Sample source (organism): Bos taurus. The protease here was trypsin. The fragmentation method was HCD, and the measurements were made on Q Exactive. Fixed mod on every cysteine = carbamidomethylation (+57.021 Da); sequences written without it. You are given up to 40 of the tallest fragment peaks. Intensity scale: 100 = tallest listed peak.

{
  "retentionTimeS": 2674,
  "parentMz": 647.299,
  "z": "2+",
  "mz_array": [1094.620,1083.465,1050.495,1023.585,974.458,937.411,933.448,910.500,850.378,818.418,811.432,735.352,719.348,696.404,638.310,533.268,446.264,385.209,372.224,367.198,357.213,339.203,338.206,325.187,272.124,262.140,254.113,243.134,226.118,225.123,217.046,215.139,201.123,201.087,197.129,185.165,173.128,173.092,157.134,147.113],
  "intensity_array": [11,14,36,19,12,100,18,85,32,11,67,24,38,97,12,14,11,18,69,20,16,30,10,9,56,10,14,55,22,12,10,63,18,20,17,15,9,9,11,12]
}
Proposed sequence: AAAM(+15.99)DVWADTAR
ID confidence: 90%
Modified residues: oxidation on M4 | Chemical formula: C54H84N16O19S | Theoretical neutral mass: 1292.5819 Da | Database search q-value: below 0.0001 | Protein: Protein transport protein sec16 (SEC16A, F1N6K7) | Position in protein: 436-447 | Neutral mass: 1292.583 Da | Residues the ladder does not order: A1-M4, A8-R12
Peaks accounted for: y6 719.348, y8 933.448, y5 533.268, y7 818.418
Another precursor seems to contribute: EAAIVDPVQPQK [z=2] - y1 147.113, b2 201.087, b3 272.124, y3 372.224, b4 385.209, y6 696.404, y7 811.432, y8 910.500, y9 1023.585, y10 1094.620